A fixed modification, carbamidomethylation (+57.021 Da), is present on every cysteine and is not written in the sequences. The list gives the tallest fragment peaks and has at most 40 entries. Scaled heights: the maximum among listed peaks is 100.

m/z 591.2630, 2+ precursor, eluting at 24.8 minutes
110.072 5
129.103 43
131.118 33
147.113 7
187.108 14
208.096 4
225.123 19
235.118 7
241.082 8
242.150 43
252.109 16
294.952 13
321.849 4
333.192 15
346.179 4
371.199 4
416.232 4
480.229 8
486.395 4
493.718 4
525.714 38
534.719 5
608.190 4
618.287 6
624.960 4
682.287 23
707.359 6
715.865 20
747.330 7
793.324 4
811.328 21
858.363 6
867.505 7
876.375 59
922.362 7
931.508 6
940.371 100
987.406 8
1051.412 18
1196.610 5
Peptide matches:
- IQEESDM(+15.99)WK (prob. 0.99)
Modifications: oxidation on M7 | Molecular formula: C50H76N12O19S | Precursor error: +3.7 ppm | Intensity explained: 70% | Bond coverage: 7 of 8 | Protein: Uncharacterized protein NKAPD1 (NKAPD1, Q6ZUT1) | Residues: 24-32 | Organism: Homo sapiens | Observed mass: 1180.511 Da | Residues whose order the peaks leave open: S5-D6
Marked peaks: y_1-H2O 129.10, y_1 147.11, b_2-NH3 225.12, b_2 242.15, y_2 333.19, y_3-CH4SO 416.23, y_3 480.23, y_8-H2O++ 525.71, y_8++ 534.72, y_5-CH4SO 618.29, y_5 682.29, y_6-CH4SO 747.33, y_6-H2O 793.32, y_6 811.33, y_7-CH4SO 876.38, y_7-H2O 922.36, y_7 940.37, y_8-NH3 1051.41

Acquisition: The specimen is from Homo sapiens. Peptides were produced with trypsin as the protease. The spectra were recorded with HCD fragmentation.